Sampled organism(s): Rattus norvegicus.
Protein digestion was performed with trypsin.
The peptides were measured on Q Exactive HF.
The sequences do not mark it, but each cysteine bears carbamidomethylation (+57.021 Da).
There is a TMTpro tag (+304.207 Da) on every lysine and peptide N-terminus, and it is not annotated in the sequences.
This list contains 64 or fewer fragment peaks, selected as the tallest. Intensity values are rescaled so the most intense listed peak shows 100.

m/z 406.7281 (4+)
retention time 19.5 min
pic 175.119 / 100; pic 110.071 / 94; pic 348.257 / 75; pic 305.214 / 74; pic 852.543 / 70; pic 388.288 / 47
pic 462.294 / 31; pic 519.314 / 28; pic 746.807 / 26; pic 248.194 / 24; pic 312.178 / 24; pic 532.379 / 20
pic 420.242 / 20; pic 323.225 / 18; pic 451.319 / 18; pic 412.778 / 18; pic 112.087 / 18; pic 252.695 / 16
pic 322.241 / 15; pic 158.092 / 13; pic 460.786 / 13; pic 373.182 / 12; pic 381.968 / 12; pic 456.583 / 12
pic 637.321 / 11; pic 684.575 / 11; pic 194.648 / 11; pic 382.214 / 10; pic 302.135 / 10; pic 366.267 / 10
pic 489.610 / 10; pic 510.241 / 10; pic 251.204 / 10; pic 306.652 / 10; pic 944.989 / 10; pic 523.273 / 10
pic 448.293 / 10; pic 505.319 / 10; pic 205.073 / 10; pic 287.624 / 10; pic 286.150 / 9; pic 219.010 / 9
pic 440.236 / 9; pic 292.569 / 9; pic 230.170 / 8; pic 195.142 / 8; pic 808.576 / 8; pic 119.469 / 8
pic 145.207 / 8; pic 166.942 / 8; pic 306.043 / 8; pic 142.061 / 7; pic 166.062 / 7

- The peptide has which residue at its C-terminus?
  Arginine, i.e. R.

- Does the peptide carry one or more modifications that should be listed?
  Yes. Mods: oxidation on M5.

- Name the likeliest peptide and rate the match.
  - DKANM[Oxidation]QHR (99%)

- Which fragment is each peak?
  110.071 -> imm(H), 112.087 -> imm(R-NH3), 158.092 -> y1-NH3, 175.119 -> y1, 305.214 -> tag ion, 312.178 -> y2, 420.242 -> b1, 440.236 -> y3, 462.294 -> b3++, 519.314 -> b4++, 523.273 -> y4-CH4SO, 852.543 -> b2

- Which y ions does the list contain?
  y1, y2 and y3.

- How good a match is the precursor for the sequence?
  A theoretical m/z of 406.7275 puts the error at +1.5 ppm.

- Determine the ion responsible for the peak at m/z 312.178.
  The ion observed at m/z 312.178 is y2. It represents the last 2 residues (HR), charge 1+.

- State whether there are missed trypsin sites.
  1: after K2.